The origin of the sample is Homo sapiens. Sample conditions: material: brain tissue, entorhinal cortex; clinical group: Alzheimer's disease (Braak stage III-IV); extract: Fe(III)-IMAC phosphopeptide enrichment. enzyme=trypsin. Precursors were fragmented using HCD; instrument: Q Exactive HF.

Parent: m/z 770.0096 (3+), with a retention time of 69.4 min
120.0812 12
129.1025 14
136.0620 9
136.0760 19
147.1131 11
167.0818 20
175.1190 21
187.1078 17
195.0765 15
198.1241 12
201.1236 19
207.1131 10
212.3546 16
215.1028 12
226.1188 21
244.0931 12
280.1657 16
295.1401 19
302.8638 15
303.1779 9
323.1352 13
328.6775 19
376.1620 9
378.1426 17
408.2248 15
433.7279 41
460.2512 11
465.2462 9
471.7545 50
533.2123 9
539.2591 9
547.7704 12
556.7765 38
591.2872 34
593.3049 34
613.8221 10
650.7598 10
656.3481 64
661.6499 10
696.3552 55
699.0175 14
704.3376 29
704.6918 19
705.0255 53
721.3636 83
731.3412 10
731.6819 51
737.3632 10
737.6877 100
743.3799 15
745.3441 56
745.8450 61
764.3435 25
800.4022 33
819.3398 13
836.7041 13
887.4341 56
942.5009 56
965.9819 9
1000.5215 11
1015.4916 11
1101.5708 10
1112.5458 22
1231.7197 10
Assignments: 175.1190 y1, 303.1779 y2, 656.3481 y5, 328.6775 y5²⁺, 743.3799 y6, 800.4022 y7, 887.4341 y8, 1015.4916 y9, 1112.5458 y10, 556.7765 y10²⁺, 745.3441 y13²⁺, 378.1426 b3, 819.3398 b7, 547.7704 y10-H2O²⁺, 591.2872 y11-H3PO4²⁺, 696.3552 y13-H3PO4²⁺, 280.1657 b3-H3PO4, 408.2248 b4-H3PO4, 465.2462 b5-H3PO4, 593.3049 b6-H3PO4, 721.3636 b7-H3PO4, 198.1241 int. PQ-CO, 226.1188 int. PQ, 539.2591 int. PQGQQ, 745.8450 y13²⁺ iso1
Potential peptides:
1) LS[Phospho]PQGQQPLS[Phospho]PQSGSPQQQR 99%
Error: +1.0 ppm
Matched intensity: 48%
Cleavages seen: 10 of 19
Protein match: Synapsin-3 (SYN3, O14994)
Protein positions: 461-480
Species: Homo sapiens
Order not shown by the fragments: L1-P3, Q4-Q7, P8-S10, P16-Q18